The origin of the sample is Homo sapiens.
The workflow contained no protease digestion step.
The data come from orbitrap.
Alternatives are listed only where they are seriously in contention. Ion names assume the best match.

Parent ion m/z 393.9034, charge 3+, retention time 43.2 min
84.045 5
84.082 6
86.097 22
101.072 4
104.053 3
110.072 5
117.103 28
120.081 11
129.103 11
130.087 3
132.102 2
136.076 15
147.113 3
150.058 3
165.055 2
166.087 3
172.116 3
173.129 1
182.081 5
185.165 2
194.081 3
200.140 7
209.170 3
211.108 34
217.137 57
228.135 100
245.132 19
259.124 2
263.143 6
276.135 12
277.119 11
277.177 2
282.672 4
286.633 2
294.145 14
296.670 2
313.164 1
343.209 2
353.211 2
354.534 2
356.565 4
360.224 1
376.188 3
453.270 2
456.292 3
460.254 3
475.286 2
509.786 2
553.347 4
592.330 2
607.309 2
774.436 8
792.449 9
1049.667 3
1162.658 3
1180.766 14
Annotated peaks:
147.11  y1 +K
475.29  y4 +SLQ
592.33  b5
296.67  b5^2+
353.21  b6^2+ +L
792.45  b7 +S
453.27  b8^2+ +L
129.10  y1-H2O
130.09  y1-NH3
774.44  b7-H2O
84.05  Q-NH3 immonium
84.08  K-NH3 immonium
86.10  L/I immonium
101.07  Q immonium
110.07  H immonium
Likeliest peptide: HRQGLLSLQK (probable, 90%)
PTMs: none; Chemical formula: C51H90N18O14; Calculated mass: 1178.6884 Da; Bonds covered: 5 of 9; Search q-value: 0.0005; Species: Homo sapiens; Observed mass: 1178.688 Da